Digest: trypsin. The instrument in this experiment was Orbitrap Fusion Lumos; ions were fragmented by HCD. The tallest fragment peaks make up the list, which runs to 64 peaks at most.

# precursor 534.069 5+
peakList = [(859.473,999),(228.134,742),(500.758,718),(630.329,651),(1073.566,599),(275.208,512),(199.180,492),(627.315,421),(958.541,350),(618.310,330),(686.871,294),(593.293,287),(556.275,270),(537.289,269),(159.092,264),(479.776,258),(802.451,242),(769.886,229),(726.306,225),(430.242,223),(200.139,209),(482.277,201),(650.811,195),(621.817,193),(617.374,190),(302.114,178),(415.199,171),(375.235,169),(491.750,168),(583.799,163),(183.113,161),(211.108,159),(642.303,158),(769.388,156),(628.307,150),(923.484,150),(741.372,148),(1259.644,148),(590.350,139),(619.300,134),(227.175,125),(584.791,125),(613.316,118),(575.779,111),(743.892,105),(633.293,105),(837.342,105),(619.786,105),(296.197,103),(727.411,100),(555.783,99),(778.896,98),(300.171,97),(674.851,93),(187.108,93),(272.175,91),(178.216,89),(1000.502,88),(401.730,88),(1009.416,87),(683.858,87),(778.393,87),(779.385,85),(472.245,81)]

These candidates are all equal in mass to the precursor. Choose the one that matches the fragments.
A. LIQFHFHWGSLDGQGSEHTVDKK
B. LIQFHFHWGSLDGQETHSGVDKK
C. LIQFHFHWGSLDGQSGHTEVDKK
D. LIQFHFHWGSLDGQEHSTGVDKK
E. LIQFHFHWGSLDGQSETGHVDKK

A fits best. b and y ions that find a matching peak: 17 for A, 14 for B, 14 for C, 14 for D and 15 for E.

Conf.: near certain
Matched peaks: 159.092 W immonium, 187.108 y3-NH3++, 199.180 a2+, 227.175 b2+, 275.208 y2+, 472.245 y8++, 491.750 y9-H2O++, 500.758 y9++, 555.783 y10-H2O++, 556.275 b14+++, 583.799 b9++, 590.350 y5+, 593.293 y11++, 618.310 b10-H2O++, 627.315 b10++, 642.303 y12-NH3++, 650.811 y12++, 674.851 b11-H2O++, 683.858 b11++, 727.411 y6+, 741.372 b12++, 769.886 b13++, 779.385 y15++, 923.484 b7+, 1000.502 y9+